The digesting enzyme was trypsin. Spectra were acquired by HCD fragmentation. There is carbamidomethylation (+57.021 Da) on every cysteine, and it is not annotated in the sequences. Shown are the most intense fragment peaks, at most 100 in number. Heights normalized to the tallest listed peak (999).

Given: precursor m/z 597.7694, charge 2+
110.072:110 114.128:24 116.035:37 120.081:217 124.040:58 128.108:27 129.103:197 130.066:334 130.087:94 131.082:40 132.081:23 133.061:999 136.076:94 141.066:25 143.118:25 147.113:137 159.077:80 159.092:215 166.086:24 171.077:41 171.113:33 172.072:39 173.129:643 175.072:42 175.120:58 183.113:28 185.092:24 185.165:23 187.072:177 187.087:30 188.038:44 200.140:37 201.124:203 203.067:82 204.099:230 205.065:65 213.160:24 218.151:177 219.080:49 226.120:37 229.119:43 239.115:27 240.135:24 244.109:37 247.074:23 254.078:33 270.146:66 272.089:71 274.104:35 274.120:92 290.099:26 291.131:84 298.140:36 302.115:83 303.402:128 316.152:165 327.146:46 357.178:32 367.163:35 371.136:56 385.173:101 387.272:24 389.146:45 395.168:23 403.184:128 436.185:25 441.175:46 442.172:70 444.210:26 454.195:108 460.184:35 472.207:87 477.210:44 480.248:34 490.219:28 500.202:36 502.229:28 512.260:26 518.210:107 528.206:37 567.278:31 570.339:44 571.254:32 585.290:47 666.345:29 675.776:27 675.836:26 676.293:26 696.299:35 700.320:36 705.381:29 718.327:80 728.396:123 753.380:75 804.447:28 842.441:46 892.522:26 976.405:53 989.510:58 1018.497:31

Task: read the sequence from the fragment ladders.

The neutral mass is 1193.524 Da for the 2+ precursor at m/z 597.7694.

Series: y; read from: C-terminus; start: water plus a proton (19.018):
y1 133.061: +114.043 = N
y2 204.099: +71.038 = A
y3 291.131: +87.032 = S
y4 477.210: +186.079 = W
Gap from the last y ion to MH+: 717.32 = a gap that this step does not resolve

In the b series, reading runs from the N-terminus and begins at a proton (1.007):
b2 201.124: +200.117 = possibly L/I + S, or T + V
b3 316.152: +115.028 = D
b4 403.184: +87.032 = S
b5 490.219: +87.035 = S
b7 718.327: +228.108 = possibly D + L/I, or E + V, or M + P

That gives (200.117 Da)DSS(228.108 Da)WSAN; these steps do not settle the rest.

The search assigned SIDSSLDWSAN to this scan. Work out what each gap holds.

200.117 Da is SI, whose residues add up to 200.116.
228.108 Da is LD, whose residues add up to 228.111.
The whole peptide comes to 1193.520 Da, against 1193.524 measured.

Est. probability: 0.99
Annotated peaks: 133.061 -> y1 +N, 204.099 -> y2 +A, 291.131 -> y3 +S, 477.210 -> y4 +W, 201.124 -> b2 +SI, 316.152 -> b3 +D, 403.184 -> b4 +S, 490.219 -> b5 +S, 718.327 -> b7 +LD, 116.035 -> y1-NH3, 187.072 -> y2-NH3, 274.104 -> y3-NH3, 460.184 -> y4-NH3, 976.405 -> y9-H2O, 183.113 -> b2-H2O, 298.140 -> b3-H2O, 385.173 -> b4-H2O, 472.207 -> b5-H2O, 585.290 -> b6-H2O, 700.320 -> b7-H2O, 173.129 -> a2, 131.082 -> int SA-CO, 141.066 -> int SA-H2O, 159.077 -> int SA, 175.072 -> int SS, 203.067 -> int DS, 229.119 -> int ID, 272.089 -> int DSS-H2O, 274.120 -> int WS, 290.099 -> int DSS, 302.115 -> int DW, 371.136 -> int DWS-H2O, 389.146 -> int DWS, 502.229 -> int SLDW, 159.092 -> W immonium